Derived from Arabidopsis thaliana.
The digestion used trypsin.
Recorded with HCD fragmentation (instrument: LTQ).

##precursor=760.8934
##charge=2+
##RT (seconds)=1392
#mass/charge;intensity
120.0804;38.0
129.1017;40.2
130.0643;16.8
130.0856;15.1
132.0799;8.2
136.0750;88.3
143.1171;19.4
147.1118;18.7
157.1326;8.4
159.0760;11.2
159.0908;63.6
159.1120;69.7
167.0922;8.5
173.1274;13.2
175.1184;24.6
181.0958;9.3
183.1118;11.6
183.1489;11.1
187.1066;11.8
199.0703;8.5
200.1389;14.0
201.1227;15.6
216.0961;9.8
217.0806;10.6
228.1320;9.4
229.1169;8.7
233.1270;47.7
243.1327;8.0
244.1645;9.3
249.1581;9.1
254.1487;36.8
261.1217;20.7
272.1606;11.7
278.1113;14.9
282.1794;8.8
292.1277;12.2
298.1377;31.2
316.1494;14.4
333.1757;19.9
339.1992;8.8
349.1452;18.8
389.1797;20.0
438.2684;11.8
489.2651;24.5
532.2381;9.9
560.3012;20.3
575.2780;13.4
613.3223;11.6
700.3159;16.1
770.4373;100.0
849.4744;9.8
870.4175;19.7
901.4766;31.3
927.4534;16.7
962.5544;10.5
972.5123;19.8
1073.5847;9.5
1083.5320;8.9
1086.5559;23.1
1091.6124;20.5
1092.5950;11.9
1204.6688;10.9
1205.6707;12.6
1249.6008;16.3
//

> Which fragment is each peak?
y1-H2O at 129.1017 | y1-NH3 at 130.0856 | imm(Y) at 136.0750 | y1 at 147.1118 | b2 at 159.0760 | int(AGV) at 228.1320 | a3 at 244.1645 | b3-H2O at 254.1487 | b3 at 272.1606 | int(PLA) at 282.1794 | y2-NH3 at 316.1494 | y2 at 333.1757 | int(PLAG) at 339.1992 | int(PLAGV) at 438.2684 | y4 at 489.2651 | b5-NH3 at 532.2381 | y5 at 560.3012 | y7 at 770.4373 | y8 at 901.4766 | y9 at 972.5123 | y10 at 1086.5559

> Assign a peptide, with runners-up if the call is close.
ASIYNAMPLAGVE[Carbamidomethyl]K [highly likely, 90%]

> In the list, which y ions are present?
y1, y2, y4, y5, y7, y8, y9 and y10.

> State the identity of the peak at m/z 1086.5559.
The ion y10 gives the peak at m/z 1086.5559; it corresponds to the last 10 residues (NAMPLAGVEK), charge 1+.

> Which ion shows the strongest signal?
What appears at m/z 770.4373 is y7, namely the last 7 residues (PLAGVEK), charge 1+.

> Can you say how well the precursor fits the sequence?
We calculate m/z 760.8925, so the error is +1.2 ppm.